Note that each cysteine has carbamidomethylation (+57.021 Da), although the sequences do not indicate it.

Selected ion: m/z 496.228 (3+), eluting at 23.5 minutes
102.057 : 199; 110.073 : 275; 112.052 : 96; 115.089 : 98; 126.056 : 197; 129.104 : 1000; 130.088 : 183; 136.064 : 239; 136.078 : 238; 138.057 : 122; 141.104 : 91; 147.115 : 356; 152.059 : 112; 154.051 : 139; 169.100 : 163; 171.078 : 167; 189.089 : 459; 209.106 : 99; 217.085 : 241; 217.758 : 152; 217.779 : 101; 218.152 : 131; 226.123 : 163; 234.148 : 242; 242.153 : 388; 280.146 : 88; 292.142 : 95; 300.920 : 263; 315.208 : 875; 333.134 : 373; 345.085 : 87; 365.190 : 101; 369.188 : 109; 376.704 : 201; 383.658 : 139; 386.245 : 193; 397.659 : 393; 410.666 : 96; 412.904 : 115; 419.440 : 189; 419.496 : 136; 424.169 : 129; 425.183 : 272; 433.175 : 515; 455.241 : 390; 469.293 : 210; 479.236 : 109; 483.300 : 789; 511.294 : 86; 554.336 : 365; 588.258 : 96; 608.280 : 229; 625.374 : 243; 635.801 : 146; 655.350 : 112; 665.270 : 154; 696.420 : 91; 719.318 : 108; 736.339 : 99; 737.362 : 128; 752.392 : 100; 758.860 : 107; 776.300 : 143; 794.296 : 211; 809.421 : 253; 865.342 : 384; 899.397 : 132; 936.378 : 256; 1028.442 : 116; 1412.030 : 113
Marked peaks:
- 147.115: y1 +K
- 234.148: y2 +S
- 365.190: y3 +M
- 479.236: y4 +N
- 608.280: y5 +E
- 736.339: y6 +Q
- 899.397: y7 +Y
- 1028.442: y8 +E
- 635.801: y10++ +NK
- 217.085: b2 +SE
- 129.104: y1-H2O
- 130.088: y1-NH3
- 719.318: y6-NH3
- 189.089: a2
- 102.057: immonium E
- 136.078: immonium Y
Likeliest peptide: SENKEYQENMSK
How sure: 99%
PTMs: none; Formula: C60H95N17O25S; Bond coverage: 9 of 11; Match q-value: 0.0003; Stretches of unproven order: S1-E2, N3-K4

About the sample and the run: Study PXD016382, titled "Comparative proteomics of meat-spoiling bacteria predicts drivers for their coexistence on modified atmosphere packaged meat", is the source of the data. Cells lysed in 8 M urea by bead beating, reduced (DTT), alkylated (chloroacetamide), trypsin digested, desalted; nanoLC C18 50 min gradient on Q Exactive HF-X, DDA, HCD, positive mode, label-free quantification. Experimental condition: material: bacterial cells; medium: meat simulation medium; time: exponential growth phase. The proteins underwent trypsin digestion. Acquisition details: instrument Q Exactive HF-X, fragmentation HCD.